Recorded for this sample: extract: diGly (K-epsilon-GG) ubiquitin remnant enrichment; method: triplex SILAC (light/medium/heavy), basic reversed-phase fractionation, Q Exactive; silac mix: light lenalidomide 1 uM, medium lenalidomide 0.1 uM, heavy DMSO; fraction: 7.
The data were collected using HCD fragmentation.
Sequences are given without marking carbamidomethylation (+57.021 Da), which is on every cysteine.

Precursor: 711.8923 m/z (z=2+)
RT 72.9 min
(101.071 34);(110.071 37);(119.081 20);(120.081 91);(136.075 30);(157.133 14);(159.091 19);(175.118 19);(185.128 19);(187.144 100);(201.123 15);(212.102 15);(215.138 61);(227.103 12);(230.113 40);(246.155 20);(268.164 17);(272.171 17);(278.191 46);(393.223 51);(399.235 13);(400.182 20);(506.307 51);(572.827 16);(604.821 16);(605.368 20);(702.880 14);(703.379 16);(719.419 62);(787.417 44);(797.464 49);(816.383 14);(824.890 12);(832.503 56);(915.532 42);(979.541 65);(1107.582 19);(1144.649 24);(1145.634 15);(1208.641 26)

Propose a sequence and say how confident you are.
TLTQM[Oxidation]LNVIFAR
Assignment confidence: secure

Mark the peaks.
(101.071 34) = imm Q;(110.071 37) = ?;(119.081 20) = ?;(120.081 91) = imm F;(136.075 30) = ?;(157.133 14) = ?;(159.091 19) = ?;(175.118 19) = y1;(185.128 19) = ?;(187.144 100) = a2;(201.123 15) = ?;(212.102 15) = int TQ-18;(215.138 61) = b2;(227.103 12) = ?;(230.113 40) = int TQ;(246.155 20) = y2;(268.164 17) = ?;(272.171 17) = ?;(278.191 46) = ?;(393.223 51) = y3;(399.235 13) = ?;(400.182 20) = ?;(506.307 51) = y4;(572.827 16) = y10-64^2;(604.821 16) = y10^2;(605.368 20) = ?;(702.880 14) = precursor-18^2;(703.379 16) = precursor-17^2;(719.419 62) = y6;(787.417 44) = ?;(797.464 49) = ?;(816.383 14) = ?;(824.890 12) = ?;(832.503 56) = y7;(915.532 42) = y8-64;(979.541 65) = y8;(1107.582 19) = ?;(1144.649 24) = y10-64;(1145.634 15) = ?;(1208.641 26) = y10

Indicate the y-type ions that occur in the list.
y1, y2, y3, y4, y6, y7, y8 and y10.